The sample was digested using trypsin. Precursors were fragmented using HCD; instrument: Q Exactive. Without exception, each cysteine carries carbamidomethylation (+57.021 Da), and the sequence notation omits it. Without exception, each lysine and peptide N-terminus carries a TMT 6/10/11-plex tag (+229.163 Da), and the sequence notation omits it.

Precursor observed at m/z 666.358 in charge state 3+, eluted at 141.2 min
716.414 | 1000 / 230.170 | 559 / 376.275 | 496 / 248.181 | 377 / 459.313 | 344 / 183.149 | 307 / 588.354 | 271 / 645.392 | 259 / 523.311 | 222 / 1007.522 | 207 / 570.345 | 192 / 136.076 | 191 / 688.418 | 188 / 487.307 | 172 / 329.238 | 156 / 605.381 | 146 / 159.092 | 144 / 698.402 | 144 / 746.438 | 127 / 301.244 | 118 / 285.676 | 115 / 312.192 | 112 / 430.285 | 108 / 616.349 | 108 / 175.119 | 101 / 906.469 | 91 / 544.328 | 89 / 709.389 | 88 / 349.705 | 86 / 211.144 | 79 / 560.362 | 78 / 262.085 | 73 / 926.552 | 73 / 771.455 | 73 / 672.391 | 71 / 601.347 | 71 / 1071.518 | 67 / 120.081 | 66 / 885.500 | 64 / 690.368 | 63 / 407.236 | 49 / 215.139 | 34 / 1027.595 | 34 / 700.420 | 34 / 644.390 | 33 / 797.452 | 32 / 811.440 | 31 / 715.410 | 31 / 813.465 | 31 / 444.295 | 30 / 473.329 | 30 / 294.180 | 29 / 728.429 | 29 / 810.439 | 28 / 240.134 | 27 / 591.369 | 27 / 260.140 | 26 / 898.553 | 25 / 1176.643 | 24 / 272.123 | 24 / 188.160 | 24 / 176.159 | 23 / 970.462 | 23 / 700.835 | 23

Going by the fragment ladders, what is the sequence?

Precursor record: m/z 666.358 | charge 3+ | neutral mass 1996.052 Da.

y ladder from the C-terminus, baseline water + proton = 19.018:
y1 376.275: +357.257 = K(+229.16)
y2 523.311: +147.036 = M(+15.99)
y3 709.389: +186.078 = W
y4 810.439: +101.050 = T
y5 970.462: +160.023 = C(+57.02)
y6 1071.518: +101.056 = T
From the end of the y ladder to the whole peptide (MH+): 925.54 = an open gap

b-ion ladder, read starting at the N-terminus, from a single proton (1.007):
b1 329.238: +328.231 = V with the terminal +229.16
b2 430.285: +101.047 = T
b3 487.307: +57.022 = G
b4 588.354: +101.047 = T
b5 716.414: +128.060 = Q
b6 813.465: +97.051 = P
b7 926.552: +113.087 = L/I
b8 1027.595: +101.043 = T

It matches VTGTQPITCTWM[Oxidation]K, which is 1996.053 Da by calculation. Telling L from I takes more than these masses.

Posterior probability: 0.99
Matched peaks: 716.414 b5, 230.170 cleaved tag, 376.275 y1, 459.313 a3, 183.149 internal PI-CO, 588.354 b4, 645.392 y3-CH4SO, 523.311 y2, 1007.522 y6-CH4SO, 570.345 b4-H2O, 688.418 a5, 487.307 b3, 329.238 b1, 159.092 imm W, 698.402 b5-H2O, 746.438 y4-CH4SO, 301.244 a1, 312.192 internal PIT, 430.285 b2, 906.469 y5-CH4SO, 709.389 y3, 211.144 internal PI, 560.362 a4, 262.085 internal TC, 926.552 b7, 1071.518 y6, 215.139 internal IT, 1027.595 b8, 813.465 b6, 294.180 internal PIT-H2O, 810.439 y4, 898.553 a7, 970.462 y5